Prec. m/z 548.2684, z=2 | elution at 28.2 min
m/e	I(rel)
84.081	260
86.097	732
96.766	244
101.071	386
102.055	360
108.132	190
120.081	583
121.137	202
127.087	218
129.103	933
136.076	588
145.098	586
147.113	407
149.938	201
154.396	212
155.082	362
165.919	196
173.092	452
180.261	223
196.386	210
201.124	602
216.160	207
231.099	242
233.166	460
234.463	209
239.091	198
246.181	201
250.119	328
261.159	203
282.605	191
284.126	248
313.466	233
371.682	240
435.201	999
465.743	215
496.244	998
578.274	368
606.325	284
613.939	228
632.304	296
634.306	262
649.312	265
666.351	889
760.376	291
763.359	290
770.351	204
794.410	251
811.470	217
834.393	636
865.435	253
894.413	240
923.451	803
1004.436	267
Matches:
1. ATEQGISFDK (0.99)
Chemical formula: C47H74N12O18 | Mass error: -2.0 ppm | Matched intensity: 47% | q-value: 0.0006 | Observed mass: 1094.522 Da | Residues whose order the peaks leave open: A1-T2, G5-I6, S7-F8
Annotated peaks:
496.244 → y4
129.103 → y1-H2O
666.351 → y6
923.451 → y8
86.097 → imm(L/I)
834.393 → b8
145.098 → a2
120.081 → imm(F)
173.092 → b2
147.113 → y1
101.071 → imm(Q)
155.082 → b2-H2O
102.055 → imm(E)
649.312 → y6-NH3
84.081 → imm(K-NH3)
794.410 → y7
284.126 → b3-H2O

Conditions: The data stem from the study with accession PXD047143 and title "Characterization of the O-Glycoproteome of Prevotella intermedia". Source organism: Prevotella intermedia ATCC 25611 = DSM 20706. Sample details: strain: ATCC 25611. Enzymatic digestion was performed using trypsin. Which instrument? Orbitrap Fusion Lumos.